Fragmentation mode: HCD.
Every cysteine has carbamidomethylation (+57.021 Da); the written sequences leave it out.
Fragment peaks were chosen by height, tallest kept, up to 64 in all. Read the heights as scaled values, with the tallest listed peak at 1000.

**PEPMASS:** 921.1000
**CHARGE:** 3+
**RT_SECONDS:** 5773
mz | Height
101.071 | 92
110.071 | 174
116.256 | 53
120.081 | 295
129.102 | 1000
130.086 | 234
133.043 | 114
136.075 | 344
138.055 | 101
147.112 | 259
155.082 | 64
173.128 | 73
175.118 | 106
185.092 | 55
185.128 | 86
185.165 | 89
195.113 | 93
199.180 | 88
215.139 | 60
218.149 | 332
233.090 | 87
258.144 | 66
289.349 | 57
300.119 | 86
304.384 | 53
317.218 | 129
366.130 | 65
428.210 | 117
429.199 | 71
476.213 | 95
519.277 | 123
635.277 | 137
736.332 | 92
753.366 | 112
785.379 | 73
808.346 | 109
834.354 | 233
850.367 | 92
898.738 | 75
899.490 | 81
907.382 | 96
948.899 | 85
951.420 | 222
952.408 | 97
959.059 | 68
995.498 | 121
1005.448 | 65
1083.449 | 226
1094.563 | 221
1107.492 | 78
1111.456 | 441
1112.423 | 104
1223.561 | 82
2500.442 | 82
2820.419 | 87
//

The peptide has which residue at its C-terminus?
Lysine, written K.

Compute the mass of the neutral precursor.
With 1.00728 as the proton mass, (m/z − 1.00728) × 3 = 2760.278 Da.

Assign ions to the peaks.
129.102 y1-H2O
1111.456 b9
136.075 Imm-Y
218.149 y2
120.081 Imm-F
147.112 y1
130.086 y1-NH3
834.354 b14^2
1083.449 a9
951.420 b8
1094.563 y10
635.277 b5
317.218 y3
519.277 y5
995.498 y9
428.210 internal PSDK
133.043 Imm-C(cam)
753.366 y7
476.213 b8^2
850.367 b7
736.332 b6
185.128 internal IA
300.119 internal PSD
258.144 internal KE
366.130 internal YSD
185.092 internal PS

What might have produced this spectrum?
{"SRDEFTNTCPSDKEVEIAYSDVAK": 0.90}

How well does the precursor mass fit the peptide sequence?
Against the calculated m/z of 921.0922, the error is +8.4 ppm.